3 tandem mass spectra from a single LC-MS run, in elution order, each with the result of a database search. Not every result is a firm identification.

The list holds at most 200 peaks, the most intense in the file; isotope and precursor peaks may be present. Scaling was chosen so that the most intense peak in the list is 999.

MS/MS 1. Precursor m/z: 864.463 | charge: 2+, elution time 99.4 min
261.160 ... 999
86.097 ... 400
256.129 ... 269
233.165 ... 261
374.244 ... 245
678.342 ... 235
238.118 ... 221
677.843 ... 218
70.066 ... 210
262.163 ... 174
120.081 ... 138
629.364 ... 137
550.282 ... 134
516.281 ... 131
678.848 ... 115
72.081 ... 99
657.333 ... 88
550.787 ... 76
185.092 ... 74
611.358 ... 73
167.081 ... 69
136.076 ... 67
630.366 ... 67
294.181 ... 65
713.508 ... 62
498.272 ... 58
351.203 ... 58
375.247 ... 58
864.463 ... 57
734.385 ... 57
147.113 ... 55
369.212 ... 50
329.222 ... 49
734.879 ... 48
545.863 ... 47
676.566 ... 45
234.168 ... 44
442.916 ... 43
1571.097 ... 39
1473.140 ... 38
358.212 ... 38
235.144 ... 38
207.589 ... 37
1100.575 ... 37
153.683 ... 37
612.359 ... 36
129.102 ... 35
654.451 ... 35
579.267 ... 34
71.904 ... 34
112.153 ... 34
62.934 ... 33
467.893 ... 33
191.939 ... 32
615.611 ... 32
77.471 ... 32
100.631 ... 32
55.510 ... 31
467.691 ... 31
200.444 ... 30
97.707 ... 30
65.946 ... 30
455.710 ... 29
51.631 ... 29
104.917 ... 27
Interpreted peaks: y1 147.11, y2 294.18, y5 657.33, y9 2+ 550.28, y12 2+ 677.84, y13 2+ 734.39, b2 261.16, b3 374.24, b6 629.36, y1-H2O 129.10, b6-H2O 611.36, a2 233.17, p 2+ 864.46, internal PS-H2O 167.08, internal PS 185.09, internal PSA-H2O 238.12, internal PSA 256.13, internal LPSA 369.21, immonium P 70.07, immonium L/I 86.10, immonium F 120.08, a2 isotope 234.17, b2 isotope 262.16, b3 isotope 375.25, y9 2+ isotope 550.79, b6-H2O isotope 612.36, b6 isotope 630.37, y12 2+ isotope 678.34, y12 2+ 2nd isotope 678.85
Peptide: FLLPSAPPTFPHEFK (90%)
Mods: none | Protein's organism: Cryptococcus neoformans

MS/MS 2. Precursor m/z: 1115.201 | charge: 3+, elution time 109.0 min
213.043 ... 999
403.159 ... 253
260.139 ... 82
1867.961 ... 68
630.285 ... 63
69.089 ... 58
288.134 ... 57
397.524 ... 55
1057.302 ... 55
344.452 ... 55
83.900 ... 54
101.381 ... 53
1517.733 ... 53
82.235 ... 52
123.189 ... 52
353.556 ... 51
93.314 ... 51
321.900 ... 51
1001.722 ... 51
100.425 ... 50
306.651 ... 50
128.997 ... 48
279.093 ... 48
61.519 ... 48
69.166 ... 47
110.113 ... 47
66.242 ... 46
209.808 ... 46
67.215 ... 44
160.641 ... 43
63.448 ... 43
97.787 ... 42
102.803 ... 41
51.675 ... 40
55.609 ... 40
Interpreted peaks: b2 288.13, b3 403.16, b5 630.29, b15-NH3 1517.73, a2 260.14
Peptide: TWDINPGSGSVILHGTNFALDAGTGSDNNEGVK (60%); alternatively none of these (40%)

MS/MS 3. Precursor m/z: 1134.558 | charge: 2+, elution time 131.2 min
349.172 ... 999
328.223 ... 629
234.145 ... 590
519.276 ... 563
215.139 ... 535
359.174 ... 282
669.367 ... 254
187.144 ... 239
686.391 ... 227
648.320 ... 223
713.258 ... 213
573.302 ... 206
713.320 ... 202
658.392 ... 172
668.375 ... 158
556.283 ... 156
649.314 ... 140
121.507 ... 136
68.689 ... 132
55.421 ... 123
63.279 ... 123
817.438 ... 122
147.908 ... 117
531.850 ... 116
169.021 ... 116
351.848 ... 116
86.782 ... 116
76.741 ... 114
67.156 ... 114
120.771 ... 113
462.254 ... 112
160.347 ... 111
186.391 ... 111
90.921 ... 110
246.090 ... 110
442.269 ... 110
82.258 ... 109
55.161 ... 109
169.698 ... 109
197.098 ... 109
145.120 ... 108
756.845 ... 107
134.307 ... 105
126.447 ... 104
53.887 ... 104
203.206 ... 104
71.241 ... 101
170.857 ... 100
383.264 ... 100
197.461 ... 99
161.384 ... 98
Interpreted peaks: y2 234.15, y3 349.17, y4 462.25, y5 519.28, y6 648.32, b2 215.14, b3 328.22, b5 573.30, b6 686.39, b5-NH3 556.28, b6-H2O 668.38, b6-NH3 669.37, a2 187.14, a6 658.39, internal MN 246.09, internal LMN 359.17
Peptide: TLLMNLFAESGNTDIEGIDSK (90%)
Mods: none | Protein's organism: Cryptococcus neoformans

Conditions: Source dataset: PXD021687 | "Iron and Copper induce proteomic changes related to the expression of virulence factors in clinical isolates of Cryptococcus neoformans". The sample under study is from Cryptococcus neoformans VNI. Cells were broken by bead beating in lysis buffer and the cytoplasmic extract was cleaned on a concentrator gel. Proteins were reduced, alkylated and digested in-gel with trypsin. Label-free nanoLC-MS/MS was run on an EASY-nLC1000 with a Q Exactive HF. Sample details: strain: clinical isolate 2807 (VNI); material: cytoplasmic protein extract of yeast cells; medium: minimal medium. Cleavage enzyme: trypsin. Acquisition was done on Q Exactive HF.